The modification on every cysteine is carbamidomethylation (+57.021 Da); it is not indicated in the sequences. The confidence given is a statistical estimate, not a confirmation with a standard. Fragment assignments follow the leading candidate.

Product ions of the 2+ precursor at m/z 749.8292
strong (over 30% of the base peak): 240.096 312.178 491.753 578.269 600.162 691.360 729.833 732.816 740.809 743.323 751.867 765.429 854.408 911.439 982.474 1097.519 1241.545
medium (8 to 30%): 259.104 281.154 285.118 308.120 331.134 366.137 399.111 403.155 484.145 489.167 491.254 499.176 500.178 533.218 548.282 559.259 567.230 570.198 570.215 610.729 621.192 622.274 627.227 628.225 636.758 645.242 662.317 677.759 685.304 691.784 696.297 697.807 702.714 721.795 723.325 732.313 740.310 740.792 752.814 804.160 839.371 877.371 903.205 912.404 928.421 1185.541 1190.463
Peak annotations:
240.096 b2-H2O
491.254 y4
491.753 y9²⁺
499.176 b5-H2O
570.215 b6-H2O
578.269 y5
627.227 b7-H2O
628.225 b7-NH3
645.242 b7
685.304 y13²⁺
691.360 y6
854.408 y7
911.439 y8
982.474 y9
1097.519 y10
1241.545 y12
Possible identities:
1. EQGSDAGYLSESQK [near certain, 99%]
Modified residues: none
Chemical formula: C61H95N17O27
Theoretical neutral mass: 1497.6583 Da
Precursor error: -9.7 ppm
Bonds covered: 9 of 13
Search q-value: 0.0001
Order not fixed by the main ion series: G3-S4, E11-K14

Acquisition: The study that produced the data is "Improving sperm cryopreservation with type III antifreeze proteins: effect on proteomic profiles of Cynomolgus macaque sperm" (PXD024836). Cleaved with trypsin. The mass spectrometer used for acquisition was timsTOF Pro.